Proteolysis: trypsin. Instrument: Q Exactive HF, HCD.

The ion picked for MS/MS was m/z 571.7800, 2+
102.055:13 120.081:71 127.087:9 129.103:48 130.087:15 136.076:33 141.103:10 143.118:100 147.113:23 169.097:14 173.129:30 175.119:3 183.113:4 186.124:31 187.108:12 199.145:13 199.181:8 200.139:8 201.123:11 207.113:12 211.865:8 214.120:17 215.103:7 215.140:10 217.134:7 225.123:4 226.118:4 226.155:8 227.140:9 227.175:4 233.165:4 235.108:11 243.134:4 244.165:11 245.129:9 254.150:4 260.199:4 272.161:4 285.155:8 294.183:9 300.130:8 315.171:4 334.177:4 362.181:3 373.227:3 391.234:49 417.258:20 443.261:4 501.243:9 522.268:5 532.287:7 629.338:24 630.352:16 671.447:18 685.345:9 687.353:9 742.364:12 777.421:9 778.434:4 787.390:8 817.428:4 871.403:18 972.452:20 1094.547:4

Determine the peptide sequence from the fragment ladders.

Precursor: m/z 571.7800; charge: 2+; neutral mass: 1141.545 Da.

y series read C-terminus first; origin at water plus a proton (19.018):
y1 147.113: +128.095 = K
y2 294.183: +147.070 = F
y3 391.234: +97.051 = P
y4 522.268: +131.034 = M
y5 685.345: +163.077 = Y
y6 742.364: +57.019 = G
y7 871.403: +129.039 = E
y8 972.452: +101.049 = T
Difference between MH+ and the last y ion: 170.10 = L/I with the terminal +57.02

Assigned peptide [+57.0215]-ITEGYMPFK, theoretical mass 1141.548 Da. The mass differences alone cannot distinguish L from I.

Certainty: 0.90
Peak assignments:
147.11 → y1
294.18 → y2
391.23 → y3
522.27 → y4
685.35 → y5
742.36 → y6
871.40 → y7
972.45 → y8
272.16 → b2
129.10 → y1-H2O
130.09 → y1-NH3
373.23 → y3-H2O
254.15 → b2-H2O
143.12 → a1
244.17 → a2
217.13 → int. PF-CO
245.13 → int. PF
102.06 → imm. E
120.08 → imm. F
136.08 → imm. Y